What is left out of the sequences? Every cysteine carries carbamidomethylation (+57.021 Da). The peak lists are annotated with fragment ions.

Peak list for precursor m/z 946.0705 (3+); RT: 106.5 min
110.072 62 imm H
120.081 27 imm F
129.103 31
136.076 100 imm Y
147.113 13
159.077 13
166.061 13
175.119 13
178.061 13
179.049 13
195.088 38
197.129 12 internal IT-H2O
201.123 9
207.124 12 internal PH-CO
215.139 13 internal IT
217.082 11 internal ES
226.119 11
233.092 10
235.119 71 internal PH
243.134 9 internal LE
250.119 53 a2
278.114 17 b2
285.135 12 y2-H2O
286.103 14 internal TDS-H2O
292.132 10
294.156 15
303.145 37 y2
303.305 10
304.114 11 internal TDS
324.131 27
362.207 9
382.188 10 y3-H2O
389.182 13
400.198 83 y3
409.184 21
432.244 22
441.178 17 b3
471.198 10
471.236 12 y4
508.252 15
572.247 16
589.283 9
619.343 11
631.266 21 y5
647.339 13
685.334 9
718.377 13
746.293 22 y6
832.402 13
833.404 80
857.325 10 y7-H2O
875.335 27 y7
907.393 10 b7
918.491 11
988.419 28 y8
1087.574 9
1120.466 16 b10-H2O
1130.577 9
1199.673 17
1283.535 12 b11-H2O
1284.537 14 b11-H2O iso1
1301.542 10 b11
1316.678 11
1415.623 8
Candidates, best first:
* NYYESHLGSSYITDSMLEDCAPHF (90%)
Molecular formula: C124H174N30O43S2 | Theoretical neutral mass: 2835.1792 Da | Error: +3.7 ppm | Share of listed intensity explained: 57% | From protein: Glycerophosphodiester phosphodiesterase 1 (Gde1, Q9JL56) | Residues: 308-331 | Order not fixed by the main ion series: N1-Y2, E4-L7, G8-Y11, I12-M16, H23-F24

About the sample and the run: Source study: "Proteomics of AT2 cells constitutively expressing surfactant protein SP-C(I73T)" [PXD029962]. This sample is of Mus musculus origin. The sample: strain: C57BL/6J; material: isolated lung alveolar type 2 cells; genotype: Sftpc I73T knock-in (I73T/CreERT). The peptides result from digestion with trypsin. Measured on Q Exactive HF (HCD).